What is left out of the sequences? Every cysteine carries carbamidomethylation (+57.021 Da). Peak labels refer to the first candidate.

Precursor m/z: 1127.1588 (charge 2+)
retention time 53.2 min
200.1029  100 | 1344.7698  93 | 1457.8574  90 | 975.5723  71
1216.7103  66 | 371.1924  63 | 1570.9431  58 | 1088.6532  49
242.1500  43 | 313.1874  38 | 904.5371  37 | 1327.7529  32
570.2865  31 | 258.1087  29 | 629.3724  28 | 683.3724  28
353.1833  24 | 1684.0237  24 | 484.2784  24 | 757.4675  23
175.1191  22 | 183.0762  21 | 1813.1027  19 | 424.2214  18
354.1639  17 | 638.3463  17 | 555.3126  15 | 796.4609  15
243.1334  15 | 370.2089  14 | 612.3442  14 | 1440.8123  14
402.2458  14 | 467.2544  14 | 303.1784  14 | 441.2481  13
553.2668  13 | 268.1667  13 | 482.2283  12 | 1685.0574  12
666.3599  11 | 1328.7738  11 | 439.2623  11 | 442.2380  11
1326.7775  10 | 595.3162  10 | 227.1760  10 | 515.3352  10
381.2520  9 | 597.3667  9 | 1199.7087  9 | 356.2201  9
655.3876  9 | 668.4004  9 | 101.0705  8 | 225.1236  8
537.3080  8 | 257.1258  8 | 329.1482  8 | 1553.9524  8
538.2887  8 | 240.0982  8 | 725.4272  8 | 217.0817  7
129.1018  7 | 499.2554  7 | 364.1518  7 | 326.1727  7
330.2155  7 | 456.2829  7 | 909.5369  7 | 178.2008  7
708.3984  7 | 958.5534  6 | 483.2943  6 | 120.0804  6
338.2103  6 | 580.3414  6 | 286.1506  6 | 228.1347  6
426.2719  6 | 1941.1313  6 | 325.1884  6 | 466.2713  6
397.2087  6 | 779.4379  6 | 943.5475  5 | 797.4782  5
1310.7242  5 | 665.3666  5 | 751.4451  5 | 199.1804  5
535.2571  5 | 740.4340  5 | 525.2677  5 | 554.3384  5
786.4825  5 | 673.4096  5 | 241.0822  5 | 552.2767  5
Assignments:
| m/z | ion |
|---|---|
| 175.1191 | y1 |
| 303.1784 | y2 |
| 402.2458 | y3 |
| 515.3352 | y4 |
| 629.3724 | y5 |
| 757.4675 | y6 |
| 904.5371 | y7 |
| 975.5723 | y8 |
| 1088.6532 | y9 |
| 1216.7103 | y10 |
| 1344.7698 | y11 |
| 1457.8574 | y12 |
| 1570.9431 | y13 |
| 1684.0237 | y14 |
| 1941.1313 | y16 |
| 200.1029 | b2 |
| 313.1874 | b3 |
| 441.2481 | b4 |
| 570.2865 | b5 |
| 683.3724 | b6 |
| 796.4609 | b7 |
| 909.5369 | b8 |
| 286.1506 | y2-NH3 |
| 612.3442 | y5-NH3 |
| 740.4340 | y6-NH3 |
| 958.5534 | y8-NH3 |
| 1327.7529 | y11-NH3 |
| 183.0762 | b2-NH3 |
| 424.2214 | b4-NH3 |
| 552.2767 | b5-H2O |
| 553.2668 | b5-NH3 |
| 665.3666 | b6-H2O |
| 779.4379 | b7-NH3 |
| 199.1804 | internal LL-CO |
| 225.1236 | internal EL-H2O |
| 227.1760 | internal LL |
| 228.1347 | internal NL |
| 240.0982 | internal QE-H2O |
| 242.1500 | internal QL |
| 243.1334 | internal EL |
| 257.1258 | internal QQ |
| 258.1087 | internal QE |
| 338.2103 | internal ELL-H2O |
| 353.1833 | internal LQE-H2O |
| 356.2201 | internal ELL |
| 370.2089 | internal QLQ |
| 371.1924 | internal LQE |
| 483.2943 | internal LLQQ |
| 484.2784 | internal LQEL |
| 101.0705 | imm. Q |
| 120.0804 | imm. F |
Interpretation: AQLQELLLQQIAFKNLVQR (confidence 0.99)
Modified residues: none
Molecular formula: C102H173N29O28
Calculated mass: 2252.3005 Da
Precursor error: +1.1 ppm
Bond coverage: 17 of 18
Observed mass: 2252.303 Da
Stretches of unproven order: A1-Q2

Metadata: Experimental condition: run type: standard. Peptide fragmentation: HCD. Source: synthetic peptides.